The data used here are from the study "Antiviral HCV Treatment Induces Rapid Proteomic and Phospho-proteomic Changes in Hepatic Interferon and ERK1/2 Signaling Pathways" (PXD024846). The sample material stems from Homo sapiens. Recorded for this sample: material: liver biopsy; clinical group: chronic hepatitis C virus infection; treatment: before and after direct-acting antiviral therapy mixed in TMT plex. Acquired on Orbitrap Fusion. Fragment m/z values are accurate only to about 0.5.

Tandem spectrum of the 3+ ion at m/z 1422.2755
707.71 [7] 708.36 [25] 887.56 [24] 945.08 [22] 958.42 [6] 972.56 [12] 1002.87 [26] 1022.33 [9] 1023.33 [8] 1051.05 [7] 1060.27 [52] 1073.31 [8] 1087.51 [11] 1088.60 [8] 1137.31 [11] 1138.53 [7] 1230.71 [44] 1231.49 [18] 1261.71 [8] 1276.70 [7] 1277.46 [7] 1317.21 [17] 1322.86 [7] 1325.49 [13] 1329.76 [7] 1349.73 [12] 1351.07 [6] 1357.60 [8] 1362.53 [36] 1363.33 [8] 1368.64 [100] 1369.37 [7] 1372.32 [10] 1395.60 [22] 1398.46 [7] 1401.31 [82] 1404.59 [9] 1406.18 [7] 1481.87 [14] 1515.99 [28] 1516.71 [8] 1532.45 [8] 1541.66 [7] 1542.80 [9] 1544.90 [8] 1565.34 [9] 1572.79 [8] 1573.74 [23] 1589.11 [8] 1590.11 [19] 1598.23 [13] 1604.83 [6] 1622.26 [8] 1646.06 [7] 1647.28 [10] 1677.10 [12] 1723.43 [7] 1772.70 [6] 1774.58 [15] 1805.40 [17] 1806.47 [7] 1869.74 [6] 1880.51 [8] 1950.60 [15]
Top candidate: no confident match
Measured neutral mass: 4263.805 Da